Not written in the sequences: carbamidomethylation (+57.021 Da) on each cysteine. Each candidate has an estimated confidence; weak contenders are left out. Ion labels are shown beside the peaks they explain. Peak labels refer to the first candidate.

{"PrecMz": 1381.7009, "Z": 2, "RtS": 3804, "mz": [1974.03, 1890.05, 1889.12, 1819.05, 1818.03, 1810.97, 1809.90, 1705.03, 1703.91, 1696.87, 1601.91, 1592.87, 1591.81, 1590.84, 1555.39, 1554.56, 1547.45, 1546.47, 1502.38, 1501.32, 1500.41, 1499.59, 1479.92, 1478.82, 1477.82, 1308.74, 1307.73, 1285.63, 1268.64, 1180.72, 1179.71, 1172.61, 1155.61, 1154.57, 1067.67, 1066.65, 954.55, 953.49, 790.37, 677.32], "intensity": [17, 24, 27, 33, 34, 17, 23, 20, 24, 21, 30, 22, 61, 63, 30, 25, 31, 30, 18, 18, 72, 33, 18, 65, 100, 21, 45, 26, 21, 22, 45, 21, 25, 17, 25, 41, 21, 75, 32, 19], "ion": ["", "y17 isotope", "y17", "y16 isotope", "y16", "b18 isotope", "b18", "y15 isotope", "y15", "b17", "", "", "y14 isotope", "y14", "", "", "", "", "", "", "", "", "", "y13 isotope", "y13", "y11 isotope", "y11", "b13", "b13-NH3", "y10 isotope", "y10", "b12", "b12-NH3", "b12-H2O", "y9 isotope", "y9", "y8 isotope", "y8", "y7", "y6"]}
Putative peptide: LGGAVDDDMANLLVAQLLYLDSVDNK - highly likely, 90%
Elemental formula: C120H196N30O42S | Error: +1.0 ppm | Bond coverage: 11 of 25 | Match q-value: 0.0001 | Protein match: ATP-dependent Clp protease proteolytic subunit (CHLRE_12g486100v5, A8IL21) | Species: Chlamydomonas reinhardtii | Measured neutral mass: 2761.387 Da

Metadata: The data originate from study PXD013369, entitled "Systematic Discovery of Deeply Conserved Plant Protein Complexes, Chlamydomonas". Sample origin: Chlamydomonas reinhardtii. Sample details: run type: fraction series; material: whole cells; fraction: 50. Proteins were digested with trypsin. Fragmentation: CID. Fragment masses are of low resolution, good to about 0.5 m/z.